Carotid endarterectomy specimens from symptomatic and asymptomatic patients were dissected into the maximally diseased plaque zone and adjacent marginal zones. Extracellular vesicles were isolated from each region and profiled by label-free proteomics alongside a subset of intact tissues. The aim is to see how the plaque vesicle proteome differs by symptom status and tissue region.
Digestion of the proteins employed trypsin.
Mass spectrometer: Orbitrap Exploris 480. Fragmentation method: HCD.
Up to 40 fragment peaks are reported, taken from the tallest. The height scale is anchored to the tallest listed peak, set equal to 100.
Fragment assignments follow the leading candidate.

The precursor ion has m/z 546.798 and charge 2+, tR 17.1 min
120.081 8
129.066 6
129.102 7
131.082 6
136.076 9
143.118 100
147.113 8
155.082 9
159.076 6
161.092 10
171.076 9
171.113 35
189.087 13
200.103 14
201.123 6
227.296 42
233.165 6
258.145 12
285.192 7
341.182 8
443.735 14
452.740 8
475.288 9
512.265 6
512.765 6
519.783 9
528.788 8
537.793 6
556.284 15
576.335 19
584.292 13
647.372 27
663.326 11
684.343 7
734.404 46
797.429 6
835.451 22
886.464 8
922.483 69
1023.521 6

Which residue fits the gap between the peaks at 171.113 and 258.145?
They sit 87.032 apart, and that matches serine (S) (residue mass 87.032).

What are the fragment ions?
143.118 is a2, 922.483 is y9, 734.404 is y7, 171.113 is b2, 647.372 is y6, 835.451 is y8, 576.335 is y5, 189.087 is int(ST), 258.145 is b3, 161.092 is int(ST-CO), 475.288 is y4, 171.076 is int(ST-H2O), 452.740 is y9-H2O^2, 341.182 is b4-H2O, 147.113 is y1, 129.102 is y1-H2O, 131.082 is int(SA-CO), 159.076 is int(SA), 537.793 is p-H2O^2, 201.123 is int(IS)

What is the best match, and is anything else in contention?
{"GISTSATTNLK": "confident"}

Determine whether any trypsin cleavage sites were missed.
No site was missed.

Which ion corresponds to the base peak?
mz=143.118; ion=a2; description=the first 2 residues (GI), charge 1+, minus CO

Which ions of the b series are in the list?
b2 and b3.